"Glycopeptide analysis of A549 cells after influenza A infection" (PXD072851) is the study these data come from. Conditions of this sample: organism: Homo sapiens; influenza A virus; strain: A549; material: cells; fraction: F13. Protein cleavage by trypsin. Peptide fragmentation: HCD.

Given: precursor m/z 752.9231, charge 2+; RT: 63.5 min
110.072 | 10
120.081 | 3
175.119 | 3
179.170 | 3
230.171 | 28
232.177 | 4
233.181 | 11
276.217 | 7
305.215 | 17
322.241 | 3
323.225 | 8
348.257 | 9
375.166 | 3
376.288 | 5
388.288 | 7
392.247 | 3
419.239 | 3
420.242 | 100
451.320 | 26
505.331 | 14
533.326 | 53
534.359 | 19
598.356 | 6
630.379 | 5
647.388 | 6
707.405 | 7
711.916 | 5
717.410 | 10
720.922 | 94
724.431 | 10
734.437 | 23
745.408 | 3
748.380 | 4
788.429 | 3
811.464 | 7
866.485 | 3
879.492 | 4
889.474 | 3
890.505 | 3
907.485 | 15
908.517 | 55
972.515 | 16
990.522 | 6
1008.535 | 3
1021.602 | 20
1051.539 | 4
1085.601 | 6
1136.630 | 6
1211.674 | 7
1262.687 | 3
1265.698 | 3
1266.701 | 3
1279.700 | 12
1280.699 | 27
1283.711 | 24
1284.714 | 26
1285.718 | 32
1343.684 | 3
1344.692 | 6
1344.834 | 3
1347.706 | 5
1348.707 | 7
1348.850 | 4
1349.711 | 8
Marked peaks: [(451.320, "y1"), (598.356, "y2"), (788.429, "y3"), (972.515, "y5"), (1085.601, "y6"), (420.242, "b1"), (533.326, "b2"), (630.379, "b3"), (717.410, "b4"), (907.485, "b5"), (534.359, "y2-CH4SO"), (724.431, "y3-CH4SO"), (811.464, "y4-CH4SO"), (908.517, "y5-CH4SO"), (1021.602, "y6-CH4SO"), (889.474, "b5-H2O"), (990.522, "b6-CH4SO"), (392.247, "a1"), (505.331, "a2"), (879.492, "a5"), (720.922, "prec-CH4SO^2"), (375.166, "int(PSW[+3.9949])"), (305.215, "cleaved tag")]
ID: [+304.2071]-DLPSW[+3.9949]M[+15.9949]K[+304.2071], 90%
Molecular formula: C55[13C]14H111N11[15N]4O19S
Theoretical neutral mass: 1503.8252 Da
Matched intensity: 59%
Bonds covered: 6 of 6
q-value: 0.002
Protein: DNA-dependent protein kinase catalytic subunit (PRKDC, P78527)
Position in protein: 2121-2127
Residues the ladder does not order: none